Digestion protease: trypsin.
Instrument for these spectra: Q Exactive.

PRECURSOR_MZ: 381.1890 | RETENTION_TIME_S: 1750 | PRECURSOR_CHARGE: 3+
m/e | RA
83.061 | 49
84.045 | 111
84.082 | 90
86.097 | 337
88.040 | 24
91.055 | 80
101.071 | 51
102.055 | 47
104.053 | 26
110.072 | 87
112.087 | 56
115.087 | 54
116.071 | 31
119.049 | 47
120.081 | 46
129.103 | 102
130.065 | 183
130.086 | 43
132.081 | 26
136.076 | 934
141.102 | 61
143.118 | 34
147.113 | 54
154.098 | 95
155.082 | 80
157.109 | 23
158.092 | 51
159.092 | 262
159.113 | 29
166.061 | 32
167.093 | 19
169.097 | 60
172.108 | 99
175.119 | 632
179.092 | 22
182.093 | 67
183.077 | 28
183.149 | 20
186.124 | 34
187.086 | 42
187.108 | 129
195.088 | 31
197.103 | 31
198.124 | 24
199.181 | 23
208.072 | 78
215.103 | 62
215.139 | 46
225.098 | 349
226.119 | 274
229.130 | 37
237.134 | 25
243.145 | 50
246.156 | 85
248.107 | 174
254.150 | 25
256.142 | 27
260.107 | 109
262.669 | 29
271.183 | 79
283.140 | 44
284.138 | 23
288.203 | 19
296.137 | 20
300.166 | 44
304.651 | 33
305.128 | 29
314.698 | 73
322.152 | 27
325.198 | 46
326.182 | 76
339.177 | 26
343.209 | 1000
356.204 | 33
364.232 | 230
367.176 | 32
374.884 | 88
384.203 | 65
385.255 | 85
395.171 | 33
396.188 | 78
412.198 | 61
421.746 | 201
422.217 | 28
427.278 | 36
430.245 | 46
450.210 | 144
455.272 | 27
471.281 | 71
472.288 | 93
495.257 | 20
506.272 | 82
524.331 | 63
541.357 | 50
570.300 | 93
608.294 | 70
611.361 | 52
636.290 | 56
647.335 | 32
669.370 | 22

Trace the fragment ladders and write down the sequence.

The precursor appears at m/z 381.1890 with charge 3+; its neutral mass is 1140.545 Da.

y ladder from the C-terminus, baseline water + proton = 19.018:
y1 175.119: +156.101 = R
y2 246.156: +71.037 = A
y3 343.209: +97.053 = P
y4 506.272: +163.063 = Y
MH+ exceeds the last y ion by 635.28, corresponding to a stretch that the mass alone does not identify

For the b series, read from the N-terminus and start from a proton (1.007):
b2 225.098: +224.091 = a gap consistent with H + S
b3 322.152: +97.054 = P
b4 450.210: +128.058 = Q
b5 636.290: +186.080 = W

Result: [224.091 Da]PQWYPAR, incomplete where a mass is shown.

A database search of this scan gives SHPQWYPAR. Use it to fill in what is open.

- SH: calculated 224.091, observed 224.091
Whole peptide: calculated 1140.546 Da, measured 1140.545.

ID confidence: 99%
Labelled peaks:
| m/z | ion |
|---|---|
| 84.045 | immonium Q-NH3 |
| 101.071 | immonium Q |
| 110.072 | immonium H |
| 112.087 | immonium R-NH3 |
| 136.076 | immonium Y |
| 141.102 | internal-PA-CO |
| 157.109 | y(1)-H2O+ |
| 158.092 | y(1)-NH3+ |
| 159.092 | immonium W |
| 169.097 | internal-PA |
| 172.108 | y(3)++ |
| 175.119 | y(1)+ |
| 197.103 | a(2)+ |
| 198.124 | internal-PQ-CO |
| 225.098 | b(2)+ |
| 226.119 | internal-PQ |
| 229.130 | y(2)-NH3+ |
| 246.156 | y(2)+ |
| 322.152 | b(3)+ |
| 325.198 | y(3)-H2O+ |
| 326.182 | y(3)-NH3+ |
| 343.209 | y(3)+ |
| 412.198 | internal-PQW |
| 422.217 | a(4)+ |
| 450.210 | b(4)+ |
| 506.272 | y(4)+ |
| 608.294 | a(5)+ |
| 636.290 | b(5)+ |